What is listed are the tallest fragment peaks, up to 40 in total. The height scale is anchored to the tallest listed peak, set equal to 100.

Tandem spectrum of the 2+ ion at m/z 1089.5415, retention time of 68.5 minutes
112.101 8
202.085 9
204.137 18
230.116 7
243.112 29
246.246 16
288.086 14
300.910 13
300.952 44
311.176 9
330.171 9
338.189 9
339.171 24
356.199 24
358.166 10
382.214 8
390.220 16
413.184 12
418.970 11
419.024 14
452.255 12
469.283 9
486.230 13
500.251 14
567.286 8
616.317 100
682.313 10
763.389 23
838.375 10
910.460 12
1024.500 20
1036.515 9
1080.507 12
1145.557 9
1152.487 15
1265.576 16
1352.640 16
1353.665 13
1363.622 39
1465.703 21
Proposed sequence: QNILDELDNVNFFPEWGK, 99%
PTMs: none | Chemical formula: C100H144N24O31 | Explained intensity: 50% | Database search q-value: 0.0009 | Source protein: Isoleucine--tRNA ligase (ileS, A0AB35FYW9) | Organism: Leuconostoc gelidum | Residues whose order the peaks leave open: Q1-N2, D5-L7, D8-V10, P14-E15, G17-K18
Interpreted peaks:
* 616.317 = y5
* 243.112 = b2
* 356.199 = b3
* 339.171 = b3-NH3
* 763.389 = y6
* 1024.500 = y8
* 204.137 = y2
* 390.220 = y3
* 1352.640 = y11
* 413.184 = internal PEW
* 452.255 = b4-NH3
* 910.460 = y7
* 358.166 = internal LDE
* 338.189 = b3-H2O
* 469.283 = b4
* 567.286 = b5-NH3

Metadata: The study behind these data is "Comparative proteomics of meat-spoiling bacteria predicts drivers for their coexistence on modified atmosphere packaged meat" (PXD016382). Sample details: material: bacterial cells; medium: meat simulation medium; time: exponential growth phase. Proteolysis: trypsin. Spectra were acquired by HCD fragmentation; the instrument was Q Exactive HF-X.